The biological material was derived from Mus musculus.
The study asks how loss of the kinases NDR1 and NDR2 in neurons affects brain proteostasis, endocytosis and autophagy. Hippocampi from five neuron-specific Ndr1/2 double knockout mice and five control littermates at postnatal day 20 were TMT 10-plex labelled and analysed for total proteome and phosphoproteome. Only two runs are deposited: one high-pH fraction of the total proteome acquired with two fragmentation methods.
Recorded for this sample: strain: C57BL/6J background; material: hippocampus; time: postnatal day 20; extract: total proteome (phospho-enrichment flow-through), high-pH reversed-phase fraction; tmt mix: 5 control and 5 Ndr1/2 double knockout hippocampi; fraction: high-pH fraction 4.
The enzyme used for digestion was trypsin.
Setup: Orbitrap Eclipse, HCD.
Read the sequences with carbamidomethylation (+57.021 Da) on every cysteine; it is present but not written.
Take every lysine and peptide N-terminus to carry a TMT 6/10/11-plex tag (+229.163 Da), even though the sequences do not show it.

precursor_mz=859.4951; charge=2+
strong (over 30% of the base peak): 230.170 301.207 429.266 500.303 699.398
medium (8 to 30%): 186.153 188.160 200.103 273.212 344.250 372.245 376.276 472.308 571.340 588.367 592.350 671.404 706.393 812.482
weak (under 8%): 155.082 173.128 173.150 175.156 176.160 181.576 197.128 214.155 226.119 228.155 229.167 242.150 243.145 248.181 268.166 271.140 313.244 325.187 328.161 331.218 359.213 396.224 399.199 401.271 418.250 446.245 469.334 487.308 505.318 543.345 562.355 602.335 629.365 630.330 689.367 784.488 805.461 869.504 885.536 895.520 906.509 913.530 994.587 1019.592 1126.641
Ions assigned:
376.276,y1 +K
505.318,y2 +E
592.350,y3 +S
706.393,y4 +N
805.461,y5 +V
906.509,y6 +T
1019.592,y7 +L
301.207,b1 +A
372.245,b2 +A
429.266,b3 +G
500.303,b4 +A
571.340,b5 +A
699.398,b6 +Q
812.482,b7 +L
913.530,b8 +T
1126.641,b10 +VN
487.308,y2-H2O
689.367,y4-NH3
895.520,b8-H2O
994.587,b9-H2O
273.212,a1
344.250,a2
401.271,a3
472.308,a4
543.345,a5
671.404,a6
784.488,a7
885.536,a8
200.103,int(AQ)
214.155,int(QL-CO)
242.150,int(QL)
271.140,int(AAQ)
328.161,int(GAAQ)
230.170,tag ion
ID: AAGAAQLTVNSEK (very strong, 99%)
Molecular formula: C68[13C]8H130N18[15N]2O24 | Monoisotopic mass: 1716.9776 Da | Share of listed intensity explained: 83% | Backbone bonds with an ion: 12 of 12 | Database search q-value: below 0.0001 | Source protein: AP-3 complex subunit beta-2 (Ap3b2, Q9JME5) | Residues: 1053-1065 | Order not fixed by the main ion series: none